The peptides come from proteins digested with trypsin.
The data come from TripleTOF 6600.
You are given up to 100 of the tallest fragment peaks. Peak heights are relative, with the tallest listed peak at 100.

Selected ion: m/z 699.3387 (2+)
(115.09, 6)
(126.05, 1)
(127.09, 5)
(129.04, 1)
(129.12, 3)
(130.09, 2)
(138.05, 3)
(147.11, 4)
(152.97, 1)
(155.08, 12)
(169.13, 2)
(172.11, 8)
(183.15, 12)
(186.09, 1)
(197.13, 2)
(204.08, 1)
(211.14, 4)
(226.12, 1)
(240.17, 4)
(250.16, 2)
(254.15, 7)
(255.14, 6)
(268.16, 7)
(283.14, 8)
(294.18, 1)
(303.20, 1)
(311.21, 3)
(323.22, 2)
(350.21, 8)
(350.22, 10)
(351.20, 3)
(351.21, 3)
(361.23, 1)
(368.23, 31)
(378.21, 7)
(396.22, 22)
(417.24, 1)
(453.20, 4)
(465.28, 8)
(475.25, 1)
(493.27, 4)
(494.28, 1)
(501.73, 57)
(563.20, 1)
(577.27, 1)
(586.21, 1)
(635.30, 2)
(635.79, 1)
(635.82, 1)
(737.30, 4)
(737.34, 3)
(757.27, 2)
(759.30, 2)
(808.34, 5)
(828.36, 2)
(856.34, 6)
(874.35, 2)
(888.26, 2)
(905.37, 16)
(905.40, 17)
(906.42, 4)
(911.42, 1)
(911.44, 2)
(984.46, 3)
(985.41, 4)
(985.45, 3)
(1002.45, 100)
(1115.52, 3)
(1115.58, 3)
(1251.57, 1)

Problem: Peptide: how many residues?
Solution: 14 residues in total.

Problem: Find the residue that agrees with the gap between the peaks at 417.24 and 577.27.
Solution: For a gap of 160.03, the match is cysteine (C) with carbamidomethylation, with residue mass 160.03.

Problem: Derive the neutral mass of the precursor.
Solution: In daltons, 1396.663, from (m/z − 1.00728) × 2.

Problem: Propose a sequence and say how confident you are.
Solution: GAGPLPPAC(cam)C(cam)NGVK [confident, 99%]

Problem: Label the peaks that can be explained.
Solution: 147.11 y1+; 303.20 y3+; 417.24 y4+; 577.27 y5+; 737.30 y6+; 808.34 y7+; 905.40 y8+; 453.20 y8++; 1002.45 y9+; 501.73 y9++; 1115.52 y10+; 635.30 y12++; 186.09 b3+; 283.14 b4+; 396.22 b5+; 493.27 b6+; 1251.57 b13+; 130.09 y1-NH3+; 985.41 y9-NH3+; 378.21 b5-H2O+; 255.14 a4+; 368.23 a5+; 465.28 a6+; 127.09 GP-CO internal; 155.08 GP internal; 183.15 PL-CO internal; 211.14 PL internal; 226.12 AGP internal; 268.16 GPL internal; 586.21 PPAC(cam)C(cam) internal; 494.28 b6+ 13C; 635.79 y12++ 13C

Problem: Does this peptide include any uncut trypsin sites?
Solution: None.